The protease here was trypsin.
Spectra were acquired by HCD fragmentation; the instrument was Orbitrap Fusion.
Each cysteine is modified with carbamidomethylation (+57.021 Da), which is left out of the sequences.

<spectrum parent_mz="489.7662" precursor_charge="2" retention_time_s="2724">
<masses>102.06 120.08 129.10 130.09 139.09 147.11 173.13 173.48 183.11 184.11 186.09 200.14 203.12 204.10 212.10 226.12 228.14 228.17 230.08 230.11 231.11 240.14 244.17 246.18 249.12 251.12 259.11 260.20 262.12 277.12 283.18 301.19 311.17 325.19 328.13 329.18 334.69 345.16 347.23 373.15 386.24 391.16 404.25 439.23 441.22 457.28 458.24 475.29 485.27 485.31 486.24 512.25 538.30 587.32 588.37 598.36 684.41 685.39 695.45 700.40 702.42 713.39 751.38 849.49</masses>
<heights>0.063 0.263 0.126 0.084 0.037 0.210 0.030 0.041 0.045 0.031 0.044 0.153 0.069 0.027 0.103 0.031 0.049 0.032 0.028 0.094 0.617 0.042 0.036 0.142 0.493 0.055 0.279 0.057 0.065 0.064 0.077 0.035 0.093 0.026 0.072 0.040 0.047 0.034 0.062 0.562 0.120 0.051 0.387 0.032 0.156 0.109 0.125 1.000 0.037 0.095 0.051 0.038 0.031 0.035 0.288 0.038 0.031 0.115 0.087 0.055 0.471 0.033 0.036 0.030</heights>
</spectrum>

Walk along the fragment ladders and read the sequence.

Precursor m/z 489.7662, charge 2+, neutral mass 977.518 Da.

y ions read from the C-terminal end; the starting point is water plus a proton (19.018):
y1 147.11: +128.09 = K
y2 246.18: +99.07 = V
y3 347.23: +101.05 = T
y4 404.25: +57.02 = G
y5 475.29: +71.04 = A
y6 588.37: +113.08 = L/I
y7 702.42: +114.05 = N
y8 849.49: +147.07 = F
From the last y ion to the intact peptide (MH+): 129.04 = E

b ladder (N-terminus first), start = proton (1.007):
b2 277.12: +276.11 = a mass that would fit E + F
b3 391.16: +114.04 = N

The peptide assignment is EFNIAGTVK, for which the calculated mass is 977.518 Da. The masses do not tell L from I, so that choice is not read from the ladders.

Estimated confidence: 0.99
Fragment assignments:
y5: 475.29
b3-H2O: 373.15
a2: 249.12
y7: 702.42
y4: 404.25
y6: 588.37
b2-H2O: 259.11
Imm-F: 120.08
y1: 147.11
internal-NI-CO: 200.14
y2: 246.18
y1-H2O: 129.10
y4-H2O: 386.24
y7-NH3: 685.39
y5-H2O: 457.28
internal-AGT-H2O: 212.10
internal-AGT: 230.11
y1-NH3: 130.09
internal-FN: 262.12
b2: 277.12
a1: 102.06
y3: 347.23
b3: 391.16
b4-H2O: 486.24
internal-NI: 228.14
internal-AGTV: 329.18
y2-H2O: 228.17
y7-H2O: 684.41
y8: 849.49